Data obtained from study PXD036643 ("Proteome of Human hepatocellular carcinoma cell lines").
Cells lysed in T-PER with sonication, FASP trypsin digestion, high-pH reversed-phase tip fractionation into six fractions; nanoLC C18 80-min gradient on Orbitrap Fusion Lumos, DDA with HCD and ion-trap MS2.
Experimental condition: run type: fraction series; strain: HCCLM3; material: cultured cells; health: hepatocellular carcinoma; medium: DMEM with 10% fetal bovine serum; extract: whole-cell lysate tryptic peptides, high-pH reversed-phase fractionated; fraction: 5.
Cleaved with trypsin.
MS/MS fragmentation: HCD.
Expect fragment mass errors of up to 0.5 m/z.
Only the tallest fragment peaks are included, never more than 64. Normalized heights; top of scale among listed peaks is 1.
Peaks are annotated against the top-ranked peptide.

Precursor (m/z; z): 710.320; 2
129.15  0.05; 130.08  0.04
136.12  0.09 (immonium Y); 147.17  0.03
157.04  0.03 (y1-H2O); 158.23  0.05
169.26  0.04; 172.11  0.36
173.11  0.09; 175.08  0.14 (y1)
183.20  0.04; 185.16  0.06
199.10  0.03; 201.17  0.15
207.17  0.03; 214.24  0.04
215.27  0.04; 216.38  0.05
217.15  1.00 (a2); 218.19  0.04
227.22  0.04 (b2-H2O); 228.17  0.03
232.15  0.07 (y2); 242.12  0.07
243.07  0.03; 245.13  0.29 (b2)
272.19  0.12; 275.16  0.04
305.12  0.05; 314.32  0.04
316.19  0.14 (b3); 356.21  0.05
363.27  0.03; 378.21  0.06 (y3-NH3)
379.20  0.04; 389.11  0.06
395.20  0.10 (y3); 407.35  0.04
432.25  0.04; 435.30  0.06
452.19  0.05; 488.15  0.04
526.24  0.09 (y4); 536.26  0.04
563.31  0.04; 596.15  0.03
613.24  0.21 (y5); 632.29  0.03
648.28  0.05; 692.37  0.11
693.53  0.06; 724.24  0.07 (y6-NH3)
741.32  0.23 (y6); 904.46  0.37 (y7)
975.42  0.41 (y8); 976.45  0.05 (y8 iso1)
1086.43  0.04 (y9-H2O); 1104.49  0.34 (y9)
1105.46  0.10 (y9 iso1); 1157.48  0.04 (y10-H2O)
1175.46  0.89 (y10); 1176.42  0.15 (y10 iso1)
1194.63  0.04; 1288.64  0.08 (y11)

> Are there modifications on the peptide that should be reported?
No.

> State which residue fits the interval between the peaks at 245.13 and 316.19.
The distance between the peaks is 71.06, which fits the residue mass of alanine (A), 71.04.

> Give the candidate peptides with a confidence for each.
MIAEAYQSMYGR (prob. 99%)

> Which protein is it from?
Annexin A10 (ANXA10, Q9UJ72), residues 54 to 65.

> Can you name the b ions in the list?
b2 and b3.